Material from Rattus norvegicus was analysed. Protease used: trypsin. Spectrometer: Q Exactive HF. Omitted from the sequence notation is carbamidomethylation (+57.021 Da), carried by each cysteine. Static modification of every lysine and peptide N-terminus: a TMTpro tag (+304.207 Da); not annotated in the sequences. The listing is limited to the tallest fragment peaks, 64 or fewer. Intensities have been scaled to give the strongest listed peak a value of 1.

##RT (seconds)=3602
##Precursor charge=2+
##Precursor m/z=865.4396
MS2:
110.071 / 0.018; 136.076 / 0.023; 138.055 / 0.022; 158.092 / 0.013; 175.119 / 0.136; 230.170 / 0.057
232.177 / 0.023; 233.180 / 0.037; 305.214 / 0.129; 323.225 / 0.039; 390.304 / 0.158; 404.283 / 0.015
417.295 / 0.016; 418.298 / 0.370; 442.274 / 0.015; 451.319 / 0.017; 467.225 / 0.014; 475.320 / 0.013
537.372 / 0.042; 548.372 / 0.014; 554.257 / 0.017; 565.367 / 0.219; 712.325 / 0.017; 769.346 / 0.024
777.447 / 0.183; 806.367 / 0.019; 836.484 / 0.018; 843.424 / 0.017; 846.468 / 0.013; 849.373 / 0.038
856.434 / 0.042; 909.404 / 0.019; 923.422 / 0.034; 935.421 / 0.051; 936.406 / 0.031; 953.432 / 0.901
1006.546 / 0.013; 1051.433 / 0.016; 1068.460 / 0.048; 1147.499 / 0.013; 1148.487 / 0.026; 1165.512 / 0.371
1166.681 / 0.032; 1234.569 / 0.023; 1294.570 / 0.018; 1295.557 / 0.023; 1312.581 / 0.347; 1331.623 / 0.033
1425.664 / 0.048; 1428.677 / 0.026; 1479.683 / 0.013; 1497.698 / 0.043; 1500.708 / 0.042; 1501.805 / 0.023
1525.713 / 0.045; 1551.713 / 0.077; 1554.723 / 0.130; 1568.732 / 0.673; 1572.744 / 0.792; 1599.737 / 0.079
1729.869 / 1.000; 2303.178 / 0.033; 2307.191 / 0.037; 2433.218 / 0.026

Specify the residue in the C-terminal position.
It is arginine (R).

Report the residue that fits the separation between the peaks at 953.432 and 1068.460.
Measured gap 115.028 versus residue mass 115.027: a match to aspartate (D).

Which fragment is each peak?
y1	175.12
y3	467.23
y4	554.26
y6	712.33
y7	769.35
y9	953.43
y10	1068.46
y11	1165.51
y12	1312.58
b1	418.30
b2	565.37
b4	777.45
y1-NH3	158.09
y8-NH3	849.37
y9-H2O	935.42
y9-NH3	936.41
y10-NH3	1051.43
y11-H2O	1147.50
y11-NH3	1148.49
y12-H2O	1294.57
y12-NH3	1295.56
b5-H2O	846.47
a1	390.30
a2	537.37
prec-H2O++	856.43
prec	1729.87
imm(Y)	136.08
intact tag	305.21

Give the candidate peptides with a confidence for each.
IFPDSPGGTSYER (very strong)

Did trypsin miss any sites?
No missed cleavages.

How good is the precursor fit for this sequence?
Taking 865.4395 as the calculated m/z, the error equals +0.2 ppm.

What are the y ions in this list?
y1, y3, y4, y6, y7, y9, y10, y11 and y12.